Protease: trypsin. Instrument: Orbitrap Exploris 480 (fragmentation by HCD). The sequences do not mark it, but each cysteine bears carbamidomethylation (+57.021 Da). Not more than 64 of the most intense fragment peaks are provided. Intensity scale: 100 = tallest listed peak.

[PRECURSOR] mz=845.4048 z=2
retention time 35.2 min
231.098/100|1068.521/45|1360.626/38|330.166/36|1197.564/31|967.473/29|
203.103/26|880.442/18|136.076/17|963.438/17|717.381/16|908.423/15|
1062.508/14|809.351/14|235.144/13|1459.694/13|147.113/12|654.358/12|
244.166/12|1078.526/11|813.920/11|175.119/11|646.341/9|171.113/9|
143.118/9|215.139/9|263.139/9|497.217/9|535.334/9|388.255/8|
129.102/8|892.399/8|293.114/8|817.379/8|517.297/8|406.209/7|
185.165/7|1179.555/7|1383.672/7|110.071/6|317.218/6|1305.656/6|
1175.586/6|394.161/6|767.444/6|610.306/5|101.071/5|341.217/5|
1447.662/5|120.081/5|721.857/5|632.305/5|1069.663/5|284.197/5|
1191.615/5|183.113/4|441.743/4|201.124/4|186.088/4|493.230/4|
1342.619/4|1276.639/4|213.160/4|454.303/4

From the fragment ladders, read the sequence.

The precursor's neutral mass is 1688.795 Da, given m/z 845.4048 and charge 2+.

Here is the y series, read from the C-terminus and starting from water plus a proton (19.018):
y1 147.113: +128.095 = K
y3 317.218: +170.105 = possibly A + V, or G + L/I (order not shown)
y4 388.255: +71.037 = A
y5 517.297: +129.042 = E
y6 646.341: +129.044 = E
y7 717.381: +71.040 = A
y8 880.442: +163.061 = Y
y9 967.473: +87.031 = S
y10 1068.521: +101.048 = T
y11 1197.564: +129.043 = E
y12 1360.626: +163.062 = Y
y13 1459.694: +99.068 = V
Taking the last y ion from MH+ leaves 230.11 = possibly E + T, or M + V (order not shown)

b ladder as read from the N-terminus, with a proton (1.007) as the base:
b2 231.098: +230.091 = possibly E + T, or M + V (order not shown)
b3 330.166: +99.068 = V
b4 493.230: +163.064 = Y

Combined: [gap 230.091]VYETSYAEEA[gap 170.105]K. These steps give only the mass of each gap.

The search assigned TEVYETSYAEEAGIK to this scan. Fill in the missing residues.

Gap 230.091 -> TE (230.090)
Gap 170.105 -> GI (170.106)
Calculated mass 1688.778 Da; observed 1688.795 Da.

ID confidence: probable, 90%
Ion assignments: y1-H2O at 129.102, immonium Y at 136.076, internal GI-CO at 143.118, y1 at 147.113, internal GI at 171.113, a2 at 203.103, b2 at 231.098, internal VY-CO at 235.144, internal VY at 263.139, internal YE at 293.114, y3 at 317.218, b3 at 330.166, y4 at 388.255, internal YET at 394.161, b4 at 493.230, y5 at 517.297, y6 at 646.341, y7 at 717.381, y8 at 880.442, y9 at 967.473, y10 at 1068.521, y11-H2O at 1179.555, y11 at 1197.564, y12-H2O at 1342.619, y12 at 1360.626, y13 at 1459.694